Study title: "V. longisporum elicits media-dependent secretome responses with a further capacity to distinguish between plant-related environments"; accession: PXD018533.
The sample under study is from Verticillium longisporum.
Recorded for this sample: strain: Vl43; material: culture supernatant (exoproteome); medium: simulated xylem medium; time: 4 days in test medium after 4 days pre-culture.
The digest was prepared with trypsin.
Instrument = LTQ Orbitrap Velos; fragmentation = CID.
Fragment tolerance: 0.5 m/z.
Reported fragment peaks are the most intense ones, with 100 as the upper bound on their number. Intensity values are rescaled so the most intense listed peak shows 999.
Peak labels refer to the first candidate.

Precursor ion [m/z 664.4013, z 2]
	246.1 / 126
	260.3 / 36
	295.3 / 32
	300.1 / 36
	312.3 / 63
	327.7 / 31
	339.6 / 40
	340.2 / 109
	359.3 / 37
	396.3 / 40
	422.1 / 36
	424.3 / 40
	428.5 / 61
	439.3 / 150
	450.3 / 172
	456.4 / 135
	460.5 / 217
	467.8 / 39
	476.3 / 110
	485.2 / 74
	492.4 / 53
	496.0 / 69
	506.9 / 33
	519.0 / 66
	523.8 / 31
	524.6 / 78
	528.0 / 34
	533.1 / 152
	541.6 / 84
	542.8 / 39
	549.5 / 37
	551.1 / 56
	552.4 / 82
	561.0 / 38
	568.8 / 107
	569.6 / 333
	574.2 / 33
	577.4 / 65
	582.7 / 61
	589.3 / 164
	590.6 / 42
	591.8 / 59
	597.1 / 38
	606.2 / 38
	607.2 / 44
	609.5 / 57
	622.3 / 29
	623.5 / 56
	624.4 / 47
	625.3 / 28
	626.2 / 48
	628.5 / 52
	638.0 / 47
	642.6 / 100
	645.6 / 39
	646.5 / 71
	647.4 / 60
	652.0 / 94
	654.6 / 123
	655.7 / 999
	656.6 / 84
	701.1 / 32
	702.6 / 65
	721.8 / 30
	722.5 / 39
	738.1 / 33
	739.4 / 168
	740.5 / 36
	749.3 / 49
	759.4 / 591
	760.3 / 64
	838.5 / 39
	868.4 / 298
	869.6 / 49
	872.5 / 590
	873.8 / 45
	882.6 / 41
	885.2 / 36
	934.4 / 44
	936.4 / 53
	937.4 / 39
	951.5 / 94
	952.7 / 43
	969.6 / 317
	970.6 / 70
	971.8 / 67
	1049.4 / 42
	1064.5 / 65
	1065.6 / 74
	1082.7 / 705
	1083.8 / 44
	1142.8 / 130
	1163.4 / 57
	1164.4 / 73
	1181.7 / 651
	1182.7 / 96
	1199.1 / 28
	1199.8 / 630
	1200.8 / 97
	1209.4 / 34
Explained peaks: 246.1 = y2 +VK; 359.3 = y3 +I; 460.5 = y4 +T; 589.3 = y5 +E; 702.6 = y6 +L; 759.4 = y7 +G; 872.5 = y8 +L; 1142.8 = y11 +GNV; 1199.8 = y12 +G; 456.4 = b5; 569.6 = b6 +L; 739.4 = b8 +GL; 868.4 = b9 +E; 969.6 = b10 +T; 1082.7 = b11 +I; 1181.7 = b12 +V; 340.2 = b4-NH3; 439.3 = b5-NH3; 552.4 = b6-NH3; 722.5 = b8-NH3; 951.5 = b10-H2O; 1065.6 = b11-NH3; 655.7 = p-H2O^2+; 740.5 = b8 M+1; 760.3 = y7 M+1; 869.6 = b9 M+1; 970.6 = b10 M+1; 1083.8 = b11 M+1; 1182.7 = b12 M+1; 1200.8 = y12 M+1
Best hit: KGGNVLGLETIVK
Confidence in the match: firm
Modified residues: none | Chemical formula: C59H106N16O18 | Calculated mass: 1326.7871 Da | Error: +0.7 ppm | Matched intensity: 65%